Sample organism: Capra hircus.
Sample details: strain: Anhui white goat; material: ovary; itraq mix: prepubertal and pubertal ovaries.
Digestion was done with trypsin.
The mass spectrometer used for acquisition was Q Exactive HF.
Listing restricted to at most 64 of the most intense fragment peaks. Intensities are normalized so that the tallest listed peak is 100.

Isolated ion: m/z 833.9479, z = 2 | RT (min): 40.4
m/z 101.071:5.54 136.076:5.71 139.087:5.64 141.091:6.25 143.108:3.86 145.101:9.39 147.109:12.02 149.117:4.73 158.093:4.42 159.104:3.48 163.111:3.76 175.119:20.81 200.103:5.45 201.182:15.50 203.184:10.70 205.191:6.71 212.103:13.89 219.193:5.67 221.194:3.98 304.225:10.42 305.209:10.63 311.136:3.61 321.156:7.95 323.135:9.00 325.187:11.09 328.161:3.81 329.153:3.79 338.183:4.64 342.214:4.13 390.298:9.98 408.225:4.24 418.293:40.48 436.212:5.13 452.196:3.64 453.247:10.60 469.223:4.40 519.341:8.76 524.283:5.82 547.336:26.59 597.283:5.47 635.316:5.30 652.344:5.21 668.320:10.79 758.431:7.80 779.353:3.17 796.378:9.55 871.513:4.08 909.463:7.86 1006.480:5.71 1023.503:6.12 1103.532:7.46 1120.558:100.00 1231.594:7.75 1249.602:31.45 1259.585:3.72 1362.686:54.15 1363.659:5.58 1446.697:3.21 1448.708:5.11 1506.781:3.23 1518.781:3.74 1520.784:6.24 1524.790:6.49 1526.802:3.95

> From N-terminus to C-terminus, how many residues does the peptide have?
Residue count: 11.

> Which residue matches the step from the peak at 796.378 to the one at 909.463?
The distance between the peaks is 113.085, which fits the residue mass of leucine or isoleucine (L/I), 113.084.

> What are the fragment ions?
| m/z | ion |
|---|---|
| 175.119 | y1 |
| 338.183 | y2 |
| 469.223 | y3 |
| 597.283 | y4 |
| 668.320 | y5 |
| 796.378 | y6 |
| 909.463 | y7 |
| 1023.503 | y8 |
| 1120.558 | y9 |
| 1249.602 | y10 |
| 418.293 | b1 |
| 547.336 | b2 |
| 758.431 | b4 |
| 871.513 | b5 |
| 158.093 | y1-17 |
| 321.156 | y2-17 |
| 452.196 | y3-17 |
| 779.353 | y6-17 |
| 1006.480 | y8-17 |
| 1103.532 | y9-17 |
| 1231.594 | y10-18 |
| 390.298 | a1 |
| 519.341 | a2 |
| 200.103 | internal QA |
| 212.103 | internal PN |
| 325.187 | internal PNL |
| 328.161 | internal QAQ |
| 453.247 | internal PNLQ |
| 524.283 | internal PNLQA |
| 652.344 | internal PNLQAQ |
| 101.071 | Imm-Q |
| 136.076 | Imm-Y |

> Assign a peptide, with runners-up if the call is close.
[+304.2054]-LEPNLQAQMYR - 99%

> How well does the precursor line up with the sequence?
Against the calculated m/z of 833.9480, the error is -0.2 ppm.